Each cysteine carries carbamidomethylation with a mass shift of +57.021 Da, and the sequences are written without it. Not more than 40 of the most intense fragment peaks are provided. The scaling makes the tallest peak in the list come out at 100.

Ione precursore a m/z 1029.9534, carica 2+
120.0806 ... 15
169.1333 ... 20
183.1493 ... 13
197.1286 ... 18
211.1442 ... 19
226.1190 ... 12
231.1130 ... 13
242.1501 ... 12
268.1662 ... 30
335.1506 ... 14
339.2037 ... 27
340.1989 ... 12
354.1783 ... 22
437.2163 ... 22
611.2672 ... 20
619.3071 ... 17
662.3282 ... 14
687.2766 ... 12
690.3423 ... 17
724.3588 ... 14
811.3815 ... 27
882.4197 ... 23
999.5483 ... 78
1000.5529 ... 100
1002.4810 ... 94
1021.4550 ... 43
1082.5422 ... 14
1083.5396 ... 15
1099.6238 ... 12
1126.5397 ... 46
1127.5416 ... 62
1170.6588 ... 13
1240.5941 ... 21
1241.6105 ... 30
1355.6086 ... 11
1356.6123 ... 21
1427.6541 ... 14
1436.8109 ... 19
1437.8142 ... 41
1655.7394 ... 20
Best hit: QFEGGNADNPFASLFECR
ID confidence: 90%
Other contenders: none
Calculated monoisotopic mass: 2057.8901 Da
Cleavages seen: 8 of 17
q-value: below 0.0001
From protein: peptidylprolyl isomerase (TGME49_243410, S8FA21)
Precursor neutral mass: 2057.892 Da
Order not shown by the fragments: Q1-A7, P10-F11, F15-E16, C17-R18
Fragment matches: {"y9 M+1": 1127.54, "y9": 1126.54, "precursor-NH3^2+": 1021.46, "y6": 811.38, "y7": 882.42, "y10": 1240.59, "y4": 611.27, "immonium F": 120.08, "y5": 724.36, "y2": 335.15, "b7-NH3": 687.28, "y11": 1355.61}
Probable second peptide in the scan: SLSPLETEPGAPGAQTLPVAAVPLVASAQGEK (3+), giving y6 619.31, y7 690.34, y10 999.55, b11 1082.54, y15 1436.81

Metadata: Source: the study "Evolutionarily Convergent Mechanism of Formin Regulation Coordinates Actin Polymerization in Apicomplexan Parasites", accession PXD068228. Sample origin: Toxoplasma gondii ME49. Recorded for this sample: strain: ME49; extract: in-gel tryptic digest. Enzyme used for proteolysis: trypsin. The data come from Orbitrap Eclipse.